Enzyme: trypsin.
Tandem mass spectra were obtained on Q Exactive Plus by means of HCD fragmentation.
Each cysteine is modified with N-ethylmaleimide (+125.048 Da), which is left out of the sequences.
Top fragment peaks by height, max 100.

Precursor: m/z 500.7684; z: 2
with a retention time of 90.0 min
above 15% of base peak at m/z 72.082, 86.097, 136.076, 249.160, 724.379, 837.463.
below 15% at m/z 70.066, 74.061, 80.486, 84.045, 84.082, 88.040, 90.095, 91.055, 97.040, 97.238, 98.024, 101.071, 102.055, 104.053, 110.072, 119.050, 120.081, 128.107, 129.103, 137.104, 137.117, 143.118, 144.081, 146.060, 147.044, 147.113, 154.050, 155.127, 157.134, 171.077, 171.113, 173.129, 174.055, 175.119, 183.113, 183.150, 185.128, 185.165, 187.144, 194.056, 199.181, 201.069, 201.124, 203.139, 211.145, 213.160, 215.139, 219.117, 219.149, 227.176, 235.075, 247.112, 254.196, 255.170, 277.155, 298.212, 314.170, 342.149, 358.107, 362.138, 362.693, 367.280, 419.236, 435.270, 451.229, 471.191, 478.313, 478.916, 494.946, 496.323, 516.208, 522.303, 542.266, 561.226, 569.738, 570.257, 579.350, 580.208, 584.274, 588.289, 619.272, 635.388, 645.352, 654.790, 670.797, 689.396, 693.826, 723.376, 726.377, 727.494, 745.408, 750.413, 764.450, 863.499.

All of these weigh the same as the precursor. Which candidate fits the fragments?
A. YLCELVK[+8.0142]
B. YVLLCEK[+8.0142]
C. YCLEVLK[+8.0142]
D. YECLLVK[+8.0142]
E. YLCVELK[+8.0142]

A, sequence YLCELVK[+8.0142]. Count the b and y ions that match: 9 for A, 3 for B, 5 for C, 5 for D and 7 for E.

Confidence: almost certain, 99%
Ion assignments: 72.08 (immonium V), 84.05 (immonium E-H2O), 86.10 (immonium L/I), 102.06 (immonium E), 136.08 (immonium Y), 137.12 (y1-H2O+), 155.13 (y1+), 185.17 (int(LV-CO)), 213.16 (int(LV)), 249.16 (a2+), 254.20 (y2+), 277.16 (b2+), 342.15 (int(LC)), 358.11 (int(CE)), 362.69 (y5++), 367.28 (y3+), 419.24 (y6++), 471.19 (int(LCE)), 478.31 (y4-H2O+), 496.32 (y4+), 570.26 (int(CELV)), 584.27 (int(LCEL)), 724.38 (y5+), 837.46 (y6+)